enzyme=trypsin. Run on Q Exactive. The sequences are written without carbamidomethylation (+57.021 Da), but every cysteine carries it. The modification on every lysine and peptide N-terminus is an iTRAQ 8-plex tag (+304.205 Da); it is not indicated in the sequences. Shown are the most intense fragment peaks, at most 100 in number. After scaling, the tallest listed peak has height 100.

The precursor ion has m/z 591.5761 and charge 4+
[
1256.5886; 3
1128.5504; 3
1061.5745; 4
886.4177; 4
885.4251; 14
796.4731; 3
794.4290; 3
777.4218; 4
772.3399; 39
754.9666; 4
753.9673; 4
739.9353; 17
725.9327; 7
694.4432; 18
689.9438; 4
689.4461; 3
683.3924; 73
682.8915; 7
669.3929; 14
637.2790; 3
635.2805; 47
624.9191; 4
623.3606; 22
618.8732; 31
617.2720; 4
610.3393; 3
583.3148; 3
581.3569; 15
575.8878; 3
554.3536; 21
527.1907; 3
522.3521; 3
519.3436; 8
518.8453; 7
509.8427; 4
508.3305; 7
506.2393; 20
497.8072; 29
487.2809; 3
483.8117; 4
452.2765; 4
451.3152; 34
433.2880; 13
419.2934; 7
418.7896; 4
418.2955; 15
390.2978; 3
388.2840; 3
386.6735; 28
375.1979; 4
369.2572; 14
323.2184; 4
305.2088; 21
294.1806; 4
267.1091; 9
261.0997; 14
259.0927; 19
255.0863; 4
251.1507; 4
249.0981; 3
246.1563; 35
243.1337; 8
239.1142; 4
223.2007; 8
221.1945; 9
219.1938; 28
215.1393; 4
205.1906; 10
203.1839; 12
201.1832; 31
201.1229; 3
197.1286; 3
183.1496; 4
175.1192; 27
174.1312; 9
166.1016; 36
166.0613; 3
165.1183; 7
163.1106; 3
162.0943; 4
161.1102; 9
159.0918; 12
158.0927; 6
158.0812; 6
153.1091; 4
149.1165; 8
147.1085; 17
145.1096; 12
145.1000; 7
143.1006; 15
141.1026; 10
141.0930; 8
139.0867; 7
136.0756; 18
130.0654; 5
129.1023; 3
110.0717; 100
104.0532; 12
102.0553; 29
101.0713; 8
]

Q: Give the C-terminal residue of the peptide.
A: Arginine, symbol R.

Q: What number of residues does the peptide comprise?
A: 14 residues.

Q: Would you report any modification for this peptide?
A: No, there is none to report.

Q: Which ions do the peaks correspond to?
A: y1+ +R = 175.1192, y2+ +A = 246.1563, y3+ +E = 375.1979, y4+ +M = 506.2393, y5+ +E = 635.2805, y6+ +H = 772.3399, y6++ = 386.6735, y7+ +L = 885.4251, y10+ +EEI = 1256.5886, b1++ +K = 369.2572, b2++ +Q = 433.2880, b3++ +E = 497.8072, b4++ +L = 554.3536, b5++ +E = 618.8732, b6++ +E = 683.3924, b7++ +I = 739.9353, b8++ +L = 796.4731, y1-NH3+ = 158.0927, y5-H2O+ = 617.2720, int. EL-CO = 215.1393, int. HE-CO = 239.1142, int. EL = 243.1337, int. HE-H2O = 249.0981, int. LH = 251.1507, int. EE = 259.0927, int. HE = 267.1091, int. HEME = 527.1907, imm(Q) = 101.0713, imm(E) = 102.0553, imm(M) = 104.0532, imm(H) = 110.0717

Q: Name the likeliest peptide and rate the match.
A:
#1 KQELEEILHEMEAR: 0.99

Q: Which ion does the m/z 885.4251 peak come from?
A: Peak at m/z 885.4251, assigned y7+: the last 7 residues (LHEMEAR), charge 1+.

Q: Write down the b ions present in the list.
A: b1, b2, b3, b4, b5, b6, b7 and b8.

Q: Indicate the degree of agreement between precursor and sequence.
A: A theoretical m/z of 591.5767 puts the error at -1.0 ppm.

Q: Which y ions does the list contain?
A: y1, y2, y3, y4, y5, y6, y7 and y10.